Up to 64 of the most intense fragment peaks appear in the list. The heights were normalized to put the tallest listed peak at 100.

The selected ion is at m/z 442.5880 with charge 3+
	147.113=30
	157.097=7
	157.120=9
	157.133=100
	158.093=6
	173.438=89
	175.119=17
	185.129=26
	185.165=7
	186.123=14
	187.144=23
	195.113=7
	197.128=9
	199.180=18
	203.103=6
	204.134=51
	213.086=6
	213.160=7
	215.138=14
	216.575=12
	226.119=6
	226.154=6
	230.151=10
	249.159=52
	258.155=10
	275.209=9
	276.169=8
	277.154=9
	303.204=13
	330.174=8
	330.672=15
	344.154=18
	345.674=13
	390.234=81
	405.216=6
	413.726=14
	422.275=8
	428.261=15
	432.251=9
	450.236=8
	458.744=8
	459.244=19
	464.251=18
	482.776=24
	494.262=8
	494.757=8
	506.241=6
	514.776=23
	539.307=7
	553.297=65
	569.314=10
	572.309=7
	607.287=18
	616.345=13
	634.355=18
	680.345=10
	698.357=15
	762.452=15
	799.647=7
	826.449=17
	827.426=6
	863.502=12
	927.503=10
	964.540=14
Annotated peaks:
147.11: y1
275.21: y2
422.28: y3
569.31: y4
698.36: y5
826.45: y6
413.73: y6++
927.50: y7
464.25: y7++
514.78: y8++
185.13: b2
634.36: y5-CH4SO
680.35: y5-H2O
762.45: y6-CH4SO
405.22: y6-NH3++
863.50: y7-CH4SO
432.25: y7-CH4SO++
482.78: y8-CH4SO++
157.13: a2
Assignment: ALITTKEM[Oxidation]FKK - 0.99
Mods: oxidation on M8 | Chemical formula: C60H104N14O17S | Mass error: -0.2 ppm | Bond coverage: 9 of 10

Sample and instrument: In terms of species, the sample is from Clostridioides difficile 630. Sample conditions: strain: 630; material: cell lysate; extract: RNA-bait pull-down eluate (streptavidin beads). enzyme=trypsin. The instrument in this experiment was Orbitrap Fusion; ions were fragmented by HCD.